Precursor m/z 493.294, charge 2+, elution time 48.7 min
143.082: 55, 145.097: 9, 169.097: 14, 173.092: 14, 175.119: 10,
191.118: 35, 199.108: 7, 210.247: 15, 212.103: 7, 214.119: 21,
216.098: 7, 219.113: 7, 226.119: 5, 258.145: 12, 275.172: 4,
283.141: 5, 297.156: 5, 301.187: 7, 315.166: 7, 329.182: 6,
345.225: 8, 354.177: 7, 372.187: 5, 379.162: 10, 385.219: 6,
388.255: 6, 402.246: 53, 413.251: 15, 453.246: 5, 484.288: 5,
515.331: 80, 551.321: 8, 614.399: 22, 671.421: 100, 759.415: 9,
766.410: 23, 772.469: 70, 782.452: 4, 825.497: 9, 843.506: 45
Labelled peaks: {"y1 +R": 175.119, "y3 +GI": 345.225, "y4 +G": 402.246, "y5 +I": 515.331, "y6 +V": 614.399, "y7 +G": 671.421, "y8 +T": 772.469, "y9 +A": 843.506, "b2 +AA": 143.082, "b3 +A": 214.119, "b4 +T": 315.166, "b5 +G": 372.187, "y4-NH3": 385.219, "y9-H2O": 825.497, "y9-H2O 2+": 413.251, "b4-H2O": 297.156, "b5-H2O": 354.177, "b6-H2O": 453.246, "precursor-H2O 2+": 484.288, "AT-CO internal": 145.097, "AT internal": 173.092, "TGV internal": 258.145, "ATGV internal": 329.182}
Candidates, best first:
1. AAATGVIGGIR (0.99)
Mods: none | Formula: C42H76N14O13 | Monoisotopic mass: 984.5716 Da | Share of listed intensity explained: 76% | Protein match: Serine protease inhibitor A3K (Serpina3k, P07759) | Residues: 373-383 | Protein's organism: Mus musculus | Neutral mass: 984.573 Da | Order not shown by the fragments: G9-I10

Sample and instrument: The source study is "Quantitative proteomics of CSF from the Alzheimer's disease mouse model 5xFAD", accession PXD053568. Source organism: Mus musculus. Recorded for this sample: material: cerebrospinal fluid. enzyme=trypsin. Mass spectrometer Q Exactive HF, fragmentation HCD.